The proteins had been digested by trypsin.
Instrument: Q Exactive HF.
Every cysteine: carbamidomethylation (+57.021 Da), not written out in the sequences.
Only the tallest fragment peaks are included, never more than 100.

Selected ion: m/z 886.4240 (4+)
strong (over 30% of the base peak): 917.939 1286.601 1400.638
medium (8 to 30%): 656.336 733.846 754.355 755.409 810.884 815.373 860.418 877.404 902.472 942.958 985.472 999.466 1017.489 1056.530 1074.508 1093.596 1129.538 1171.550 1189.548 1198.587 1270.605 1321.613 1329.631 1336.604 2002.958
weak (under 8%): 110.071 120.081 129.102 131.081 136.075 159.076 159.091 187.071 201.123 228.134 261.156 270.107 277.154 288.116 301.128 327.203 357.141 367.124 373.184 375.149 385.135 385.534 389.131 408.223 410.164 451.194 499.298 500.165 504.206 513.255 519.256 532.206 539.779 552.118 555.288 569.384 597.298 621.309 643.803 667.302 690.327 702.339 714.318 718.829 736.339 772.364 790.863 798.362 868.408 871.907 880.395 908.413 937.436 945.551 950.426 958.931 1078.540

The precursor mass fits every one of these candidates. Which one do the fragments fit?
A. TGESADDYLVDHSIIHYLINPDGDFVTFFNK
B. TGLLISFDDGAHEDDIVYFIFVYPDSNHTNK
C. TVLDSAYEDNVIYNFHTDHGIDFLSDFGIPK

(A)
Matches among the b and y ions: 18 for A, 6 for B and 1 for C.

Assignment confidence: confident
Peak labels:
- 110.071: immonium H
- 120.081: immonium F
- 129.102: y1-H2O
- 131.081: y2++
- 136.075: immonium Y
- 159.076: b2
- 261.156: y2
- 270.107: b3-H2O
- 288.116: b3
- 357.141: b4-H2O
- 375.149: b4
- 385.135: internal PDGD
- 389.131: internal SADD
- 408.223: y3
- 555.288: y4
- 643.803: y11++
- 656.336: y5
- 755.409: y6
- 868.408: b16-H2O++
- 877.404: b16++
- 902.472: y7
- 958.931: b17++
- 1017.489: y8
- 1074.508: y9
- 1171.550: y10-H2O
- 1189.548: y10
- 1286.601: y11
- 1400.638: y12